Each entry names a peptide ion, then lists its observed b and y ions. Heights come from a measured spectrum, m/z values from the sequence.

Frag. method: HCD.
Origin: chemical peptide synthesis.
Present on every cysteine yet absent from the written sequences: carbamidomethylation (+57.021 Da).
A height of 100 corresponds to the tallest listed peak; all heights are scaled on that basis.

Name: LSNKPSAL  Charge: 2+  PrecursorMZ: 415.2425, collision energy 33
	[132.102:28] "y1"
	[201.123:19] "b2"
	[203.139:7] "y2"
	[290.171:4] "y3"
	[387.224:100] "y4"
	[515.319:21] "y5"
	[629.362:23] "y6"
	[698.383:14] "b7"
	[716.394:59] "y7"

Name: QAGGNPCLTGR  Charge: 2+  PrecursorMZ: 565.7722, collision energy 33
	[175.119:5] "y1"
	[200.103:10] "b2"
	[232.140:10] "y2"
	[333.188:17] "y3"
	[352.181:36] "y6^2"
	[428.189:2] "b5"
	[446.272:17] "y4"
	[606.303:14] "y5"
	[703.356:100] "y6"
	[817.398:7] "y7"
	[874.420:7] "y8"
	[931.441:52] "y9"
	[1002.479:11] "y10"

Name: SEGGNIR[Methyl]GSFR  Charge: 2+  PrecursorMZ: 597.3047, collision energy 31
	[175.119:25] "y1"
	[217.082:20] "b2"
	[274.103:3] "b3"
	[318.682:2] "y5^2"
	[322.187:3] "y2"
	[409.219:2] "y3"
	[445.168:3] "b5"
	[466.241:28] "y4"
	[489.267:100] "y9^2"
	[728.369:3] "b7"
	[785.390:3] "b8"
	[872.422:3] "b9"
	[1019.490:17] "b10"

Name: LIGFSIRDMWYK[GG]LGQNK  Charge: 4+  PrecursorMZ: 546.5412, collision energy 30
	[147.113:8] "y1"
	[227.175:33] "b2"
	[261.156:24] "y2"
	[280.164:3] "y5^2"
	[284.197:3] "b3"
	[389.214:3] "y3"
	[401.233:15] "y6^2"
	[446.236:80] "y4"
	[466.227:2] "y10^3"
	[482.764:24] "y7^2"
	[559.320:100] "y5"
	[575.804:5] "y8^2"
	[633.989:16] "y14^3"
	[641.324:4] "y9^2"
	[652.996:39] "y15^3"
	[690.691:11] "y16^3"
	[698.838:4] "y10^2"
	[776.888:6] "y11^2"
	[801.458:43] "y6"
	[833.430:10] "y12^2"
	[876.946:62] "y13^2"
	[950.480:15] "y14^2"
	[964.521:24] "y7"
	[978.991:29] "y15^2"
	[1033.550:3] "b9"
	[1150.600:3] "y8"
	[1219.629:4] "b10"

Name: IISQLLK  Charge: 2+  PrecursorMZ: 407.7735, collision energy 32
	[147.113:14] "y1"
	[227.175:14] "b2"
	[260.197:26] "y2"
	[373.281:20] "y3"
	[442.266:20] "b4"
	[501.340:4] "y4"
	[555.350:2] "b5"
	[588.372:100] "y5"
	[701.456:38] "y6"

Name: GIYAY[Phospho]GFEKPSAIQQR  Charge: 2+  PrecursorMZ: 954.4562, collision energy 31
	[171.113:2] "b2"
	[175.119:6] "y1"
	[303.178:4] "y2"
	[334.176:18] "b3"
	[405.213:9] "b4"
	[431.236:12] "y3"
	[544.320:6] "y4"
	[615.357:4] "y5"
	[630.838:5] "y11^2"
	[648.243:8] "b5"
	[702.389:4] "y6"
	[705.264:5] "b6"
	[752.353:14] "y12^2"
	[787.872:26] "y13^2"
	[799.442:100] "y7"
	[852.333:5] "b7"
	[869.403:38] "y14^2"
	[925.945:2] "y15^2"
	[927.537:29] "y8"
	[981.375:7] "b8"
	[1056.580:18] "y9"
	[1109.470:4] "b9"
	[1203.648:10] "y10"
	[1260.670:31] "y11"
	[1364.592:1] "b12"
	[1477.676:2] "b13"
	[1503.699:8] "y12"
	[1574.736:5] "y13"
	[1605.735:2] "b14"
	[1733.793:1] "b15"

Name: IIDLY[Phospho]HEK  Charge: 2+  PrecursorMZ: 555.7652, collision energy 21
	[147.113:2] "y1"
	[227.175:30] "b2"
	[342.202:11] "b3"
	[413.214:2] "y3"
	[442.681:16] "y6^2"
	[455.286:1] "b4"
	[499.223:23] "y7^2"
	[656.244:10] "y4"
	[769.328:10] "y5"
	[835.375:1] "b6"
	[884.355:100] "y6"
	[964.418:2] "b7"
	[997.439:9] "y7"

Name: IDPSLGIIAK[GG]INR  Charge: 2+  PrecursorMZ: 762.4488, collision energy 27
	[175.119:2] "y1"
	[229.118:6] "b2"
	[289.162:5] "y2"
	[402.246:5] "y3"
	[413.203:4] "b4"
	[526.287:8] "b5"
	[556.351:2] "y9^2"
	[583.309:8] "b6"
	[599.867:1] "y10^2"
	[644.384:9] "y4"
	[648.393:100] "y11^2"
	[696.393:12] "b7"
	[705.907:8] "y12^2"
	[715.421:21] "y5"
	[809.477:4] "b8"
	[828.505:35] "y6"
	[880.514:2] "b9"
	[941.589:9] "y7"
	[998.611:47] "y8"
	[1111.695:9] "y9"
	[1122.652:1] "b10"
	[1198.727:6] "y10"
	[1295.779:6] "y11"